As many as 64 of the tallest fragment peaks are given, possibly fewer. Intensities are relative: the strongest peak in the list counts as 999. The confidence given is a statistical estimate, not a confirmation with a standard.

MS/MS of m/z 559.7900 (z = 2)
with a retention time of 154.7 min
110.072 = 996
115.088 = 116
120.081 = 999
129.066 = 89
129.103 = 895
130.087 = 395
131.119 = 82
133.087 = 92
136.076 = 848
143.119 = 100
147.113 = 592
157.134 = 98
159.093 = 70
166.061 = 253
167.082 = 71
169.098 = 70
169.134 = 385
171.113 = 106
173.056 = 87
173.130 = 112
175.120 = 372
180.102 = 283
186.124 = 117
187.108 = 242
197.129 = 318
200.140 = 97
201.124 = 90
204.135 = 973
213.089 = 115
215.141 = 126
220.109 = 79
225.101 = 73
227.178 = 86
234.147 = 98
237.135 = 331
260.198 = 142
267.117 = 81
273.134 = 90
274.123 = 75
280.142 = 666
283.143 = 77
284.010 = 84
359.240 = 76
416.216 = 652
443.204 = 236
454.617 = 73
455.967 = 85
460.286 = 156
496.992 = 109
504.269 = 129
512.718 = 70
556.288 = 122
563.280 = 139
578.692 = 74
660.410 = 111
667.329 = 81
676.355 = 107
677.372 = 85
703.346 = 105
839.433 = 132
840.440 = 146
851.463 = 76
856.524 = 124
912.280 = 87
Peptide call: (carb)-VHYLFPDGK
Estimated probability: 90%
Modified residues: carbamylation on the N-terminus; Formula: C53H75N13O14; Precursor mass error: +8.8 ppm; Explained intensity: 59%; Cleavages seen: 6 of 8; Protein match: Protein DPCD (DPCD, Q9BVM2); Protein positions: 26-34; Species: Homo sapiens
Peaks accounted for: immonium H = 110.072; a1 = 115.088; immonium F = 120.081; y1-H2O = 129.103; y1-NH3 = 130.087; immonium Y = 136.076; y1 = 147.113; int DG = 173.056; y2-H2O = 186.124; y2-NH3 = 187.108; y2 = 204.135; int PD = 213.089; b2 = 280.142; y4 = 416.216; b3 = 443.204; b4 = 556.288; y5 = 563.280; y7 = 839.433

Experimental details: Sample organism: Homo sapiens. Sample conditions: strain: HEK293T; material: cells; method: Q Exactive, data-dependent MS/MS. Proteolysis: trypsin. Fragmentation: HCD.